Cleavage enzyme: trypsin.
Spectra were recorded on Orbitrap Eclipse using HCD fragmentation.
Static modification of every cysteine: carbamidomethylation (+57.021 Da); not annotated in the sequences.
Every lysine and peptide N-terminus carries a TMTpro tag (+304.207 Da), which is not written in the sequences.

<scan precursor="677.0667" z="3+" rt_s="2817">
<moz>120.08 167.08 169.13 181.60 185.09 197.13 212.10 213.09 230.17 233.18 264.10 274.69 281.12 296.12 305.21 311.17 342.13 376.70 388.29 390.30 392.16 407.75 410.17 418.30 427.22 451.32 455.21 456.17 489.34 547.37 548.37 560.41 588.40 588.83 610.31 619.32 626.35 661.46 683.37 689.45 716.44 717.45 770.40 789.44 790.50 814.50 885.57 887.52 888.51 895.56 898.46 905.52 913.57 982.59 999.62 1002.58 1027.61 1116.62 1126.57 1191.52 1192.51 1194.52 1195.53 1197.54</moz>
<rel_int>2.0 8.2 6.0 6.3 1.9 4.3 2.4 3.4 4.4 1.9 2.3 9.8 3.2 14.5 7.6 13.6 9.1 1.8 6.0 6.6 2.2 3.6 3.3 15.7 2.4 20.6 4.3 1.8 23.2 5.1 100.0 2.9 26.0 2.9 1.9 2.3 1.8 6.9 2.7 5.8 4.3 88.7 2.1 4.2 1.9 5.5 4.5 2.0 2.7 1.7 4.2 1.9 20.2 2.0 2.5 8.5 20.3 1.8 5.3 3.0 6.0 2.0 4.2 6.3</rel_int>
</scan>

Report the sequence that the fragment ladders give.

Precursor m/z 677.0667 at 3+ works out to 2028.178 Da neutral mass.

y ladder, read from the C-terminal end, beginning with water plus a proton (19.018):
y1 451.32: +432.30 = K(+304.21)
y2 548.37: +97.05 = P
y3 661.46: +113.09 = L/I
y4 790.50: +129.04 = E
y5 905.52: +115.02 = a gap consistent with D
y6 1002.58: +97.06 = P
y7 1116.62: +114.04 = N
The last y ion falls 912.57 short of MH+, which corresponds to a gap, left open

Reading the b ions from the N-terminus, with a proton (1.007) as the start:
b1 418.30: +417.29 = L/I with the terminal +304.21
b2 489.34: +71.04 = A
b3 588.40: +99.06 = V
b4 717.45: +129.05 = E
b5 814.50: +97.05 = P
b6 913.57: +99.07 = V
b7 1027.61: +114.04 = N

So far the sequence reads LAVEPVNP<115.02>ELPK, with masses in place of the unread parts. I and L are not distinguished.

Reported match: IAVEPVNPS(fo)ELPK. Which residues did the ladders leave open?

S(fo) weighs 115.027, for the gap of 115.02.
Whole peptide: calculated 2028.175 Da, measured 2028.178.

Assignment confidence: fairly confident
What each peak is: 169.13: internal PV-CO, 185.09: internal PS(fo)-CO, 197.13: internal PV, 212.10: internal NP, 213.09: internal PS(fo), 274.69: y2++, 305.21: intact tag, 311.17: internal PVN, 342.13: internal PS(fo)E, 390.30: a1+, 418.30: b1+, 451.32: y1+, 455.21: internal PS(fo)EL, 456.17: internal NPS(fo)E, 489.34: b2+, 548.37: y2+, 560.41: a3+, 588.40: b3+, 661.46: y3+, 689.45: a4+, 717.45: b4+, 790.50: y4+, 814.50: b5+, 885.57: a6+, 887.52: y5-H2O+, 895.56: b6-H2O+, 905.52: y5+, 913.57: b6+, 999.62: a7+, 1002.58: y6+, 1027.61: b7+, 1116.62: y7+